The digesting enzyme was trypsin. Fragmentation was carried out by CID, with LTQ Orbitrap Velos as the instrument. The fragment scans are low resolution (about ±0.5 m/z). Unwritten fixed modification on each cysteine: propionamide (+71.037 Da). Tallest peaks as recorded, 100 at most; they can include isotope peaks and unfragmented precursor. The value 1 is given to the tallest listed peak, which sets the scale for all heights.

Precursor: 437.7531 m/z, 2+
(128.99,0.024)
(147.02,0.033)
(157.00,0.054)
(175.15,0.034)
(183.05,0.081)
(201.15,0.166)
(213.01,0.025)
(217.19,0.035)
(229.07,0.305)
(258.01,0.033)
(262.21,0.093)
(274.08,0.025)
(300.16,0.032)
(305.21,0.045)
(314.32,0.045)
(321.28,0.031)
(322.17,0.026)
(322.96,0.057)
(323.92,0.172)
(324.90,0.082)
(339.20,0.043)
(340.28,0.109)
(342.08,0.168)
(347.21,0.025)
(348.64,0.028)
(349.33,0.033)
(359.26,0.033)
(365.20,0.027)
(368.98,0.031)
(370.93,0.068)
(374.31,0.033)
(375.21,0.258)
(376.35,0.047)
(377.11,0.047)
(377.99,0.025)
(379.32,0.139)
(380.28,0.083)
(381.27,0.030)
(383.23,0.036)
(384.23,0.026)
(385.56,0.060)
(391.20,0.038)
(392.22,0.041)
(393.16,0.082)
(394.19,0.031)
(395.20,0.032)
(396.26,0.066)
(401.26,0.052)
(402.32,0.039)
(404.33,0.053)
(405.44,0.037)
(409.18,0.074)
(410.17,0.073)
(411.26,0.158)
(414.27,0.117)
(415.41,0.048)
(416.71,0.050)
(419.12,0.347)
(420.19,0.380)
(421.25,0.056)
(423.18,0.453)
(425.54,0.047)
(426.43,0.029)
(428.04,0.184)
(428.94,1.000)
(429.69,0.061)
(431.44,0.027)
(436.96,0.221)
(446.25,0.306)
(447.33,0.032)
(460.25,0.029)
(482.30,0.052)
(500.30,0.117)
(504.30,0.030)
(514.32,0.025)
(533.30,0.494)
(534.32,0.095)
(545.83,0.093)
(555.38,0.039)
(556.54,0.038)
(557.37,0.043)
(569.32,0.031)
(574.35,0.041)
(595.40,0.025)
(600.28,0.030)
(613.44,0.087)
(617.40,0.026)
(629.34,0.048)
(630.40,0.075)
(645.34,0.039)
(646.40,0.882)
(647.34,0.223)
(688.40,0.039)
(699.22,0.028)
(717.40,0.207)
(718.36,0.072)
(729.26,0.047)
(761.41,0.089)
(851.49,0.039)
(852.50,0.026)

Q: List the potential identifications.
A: LDLSALSR
Estimated confidence: 99%

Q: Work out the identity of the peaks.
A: 175.15 (y_1+), 262.21 (y_2+), 375.21 (y_3+), 446.25 (y_4+), 533.30 (y_5+), 646.40 (y_6+), 323.92 (y_6++), 761.41 (y_7+), 229.07 (b_2+), 342.08 (b_3+), 500.30 (b_5+), 613.44 (b_6+), 629.34 (y_6-NH3+), 411.26 (b_4-H2O+), 482.30 (b_5-H2O+), 595.40 (b_6-H2O+), 201.15 (a_2+), 428.94 (prec-H2O++), 376.35 (y_3+ 13C), 447.33 (y_4+ 13C), 534.32 (y_5+ 13C), 647.34 (y_6+ 13C)

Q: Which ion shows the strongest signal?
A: m/z 428.94 is assigned as prec-H2O++, that is, the whole peptide after loss of water.

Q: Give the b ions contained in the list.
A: b2, b3, b5 and b6.

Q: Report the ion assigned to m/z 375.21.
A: Identity of m/z 375.21: y_3+ - the last 3 residues (LSR), charge 1+.

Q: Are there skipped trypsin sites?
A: No site was missed.